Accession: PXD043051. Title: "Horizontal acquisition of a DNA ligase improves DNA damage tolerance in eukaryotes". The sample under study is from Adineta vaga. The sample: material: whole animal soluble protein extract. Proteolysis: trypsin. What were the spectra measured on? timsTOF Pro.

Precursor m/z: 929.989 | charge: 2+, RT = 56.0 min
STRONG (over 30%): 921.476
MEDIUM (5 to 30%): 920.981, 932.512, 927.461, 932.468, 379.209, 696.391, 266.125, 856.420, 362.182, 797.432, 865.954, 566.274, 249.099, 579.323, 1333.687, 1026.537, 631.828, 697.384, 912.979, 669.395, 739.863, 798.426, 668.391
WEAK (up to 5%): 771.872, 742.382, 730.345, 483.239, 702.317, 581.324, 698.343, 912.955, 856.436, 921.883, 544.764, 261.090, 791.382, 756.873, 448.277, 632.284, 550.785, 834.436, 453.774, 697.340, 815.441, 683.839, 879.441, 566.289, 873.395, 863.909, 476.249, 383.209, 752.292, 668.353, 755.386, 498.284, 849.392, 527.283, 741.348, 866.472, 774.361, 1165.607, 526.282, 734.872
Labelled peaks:
- 448.277: y4
- 579.323: y5
- 742.382: y6
- 856.420: y7
- 927.461: y8
- 1026.537: y9
- 1333.687: y12
- 797.432: y14^2
- 865.954: y15^2
- 266.125: b2
- 379.209: b3
- 526.282: b4
- 696.391: b6
- 932.512: b8
- 756.873: b13^2
- 249.099: b2-NH3
- 362.182: b3-NH3
- 566.274: b5-NH3
- 815.441: b7-H2O
- 550.785: b10-NH3^2
- 631.828: b11-H2O^2
- 697.340: b12-H2O^2
- 791.382: b14-H2O^2
- 498.284: a4
- 668.391: a6
- 920.981: precursor-H2O^2
- 921.476: precursor-NH3^2
Likeliest peptide: QHIFGLHVANYMTSLK (99%)
Mods: none; Calculated mass: 1857.9560 Da; Matched intensity: 65%; Cleavages seen: 12 of 15; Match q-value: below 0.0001